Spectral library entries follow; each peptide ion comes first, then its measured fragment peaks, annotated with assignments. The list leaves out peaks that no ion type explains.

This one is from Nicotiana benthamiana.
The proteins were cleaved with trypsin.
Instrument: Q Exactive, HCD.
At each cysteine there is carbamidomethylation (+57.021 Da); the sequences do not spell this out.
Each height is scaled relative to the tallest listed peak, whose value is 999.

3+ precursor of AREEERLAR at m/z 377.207
<pre>
158.092 ... 86 y1-NH3+
175.119 ... 596 y1+
211.119 ... 177 b2-NH3+
246.157 ... 294 y2+
258.173 ... 204 y4++
322.696 ... 999 y5++
357.188 ... 83 b3+
359.240 ... 279 y3+
371.532 ... 167 prec-NH3+++
386.190 ... 137 b6++
387.214 ... 117 y6++
442.735 ... 149 b7++
451.740 ... 358 y7++
458.239 ... 186 a4+
478.255 ... 94 b8++
486.231 ... 509 b4+
498.318 ... 106 y4-NH3+
521.274 ... 174 y8-NH3++
</pre>
Estimated confidence: 99%